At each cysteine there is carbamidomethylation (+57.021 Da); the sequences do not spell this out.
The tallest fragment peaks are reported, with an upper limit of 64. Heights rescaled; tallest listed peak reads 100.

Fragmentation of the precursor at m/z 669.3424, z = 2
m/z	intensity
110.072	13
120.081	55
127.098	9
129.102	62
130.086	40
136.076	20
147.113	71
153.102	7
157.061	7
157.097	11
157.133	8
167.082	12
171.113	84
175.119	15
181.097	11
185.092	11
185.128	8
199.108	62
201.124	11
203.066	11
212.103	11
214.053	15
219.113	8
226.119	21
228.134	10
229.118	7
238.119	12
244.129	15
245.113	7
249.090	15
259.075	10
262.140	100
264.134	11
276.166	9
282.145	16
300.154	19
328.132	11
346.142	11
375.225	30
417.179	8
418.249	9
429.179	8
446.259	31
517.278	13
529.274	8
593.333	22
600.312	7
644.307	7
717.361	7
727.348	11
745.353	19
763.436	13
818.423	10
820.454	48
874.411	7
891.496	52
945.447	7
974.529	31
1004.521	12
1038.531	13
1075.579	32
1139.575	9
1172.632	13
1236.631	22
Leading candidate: TPTM(ox)AGGLFAIDK
Estimated confidence: 99%
Runners-up: none close
Modified residues: oxidation on M4
Error: +0.4 ppm
Share of listed intensity explained: 79%
Cleavages seen: 11 of 12
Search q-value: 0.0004
Precursor neutral mass: 1336.670 Da
Residues the ladder does not order: G7-L8
Interpreted peaks: imm(F) = 120.081 | y1-H2O = 129.102 | y1-NH3 = 130.086 | y1 = 147.113 | internal AI-CO = 157.133 | a2 = 171.113 | b2-H2O = 181.097 | internal AI = 185.128 | b2 = 199.108 | internal ID-CO = 201.124 | internal FA = 219.113 | internal GGL = 228.134 | internal ID = 229.118 | y2-H2O = 244.129 | y2-NH3 = 245.113 | internal TM(ox) = 249.090 | y2 = 262.140 | b3-H2O = 282.145 | b3 = 300.154 | internal PTM(ox)-H2O = 328.132 | internal PTM(ox) = 346.142 | y3 = 375.225 | internal PTM(ox)A = 417.179 | b4-H2O = 429.179 | y4 = 446.259 | y5 = 593.333 | a8 = 717.361 | b8-H2O = 727.348 | b8 = 745.353 | y7 = 763.436 | y8 = 820.454 | b9-H2O = 874.411 | y9 = 891.496 | b10-H2O = 945.447 | y10-CH4SO = 974.529 | y10 = 1038.531 | y11-CH4SO = 1075.579 | y11 = 1139.575 | y12-CH4SO = 1172.632 | y12 = 1236.631

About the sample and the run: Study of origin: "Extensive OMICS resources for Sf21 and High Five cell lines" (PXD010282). Species in the dataset: Spodoptera frugiperda and Trichoplusia ni. Recorded for this sample: strain: Sf21; material: cells; extract: tryptic peptides, high pH reversed-phase prefractionated; method: MaxQuant Andromeda peak list, HCD FTMS. Protein cleavage by trypsin. Note that fragments of known charge are reported as if singly charged.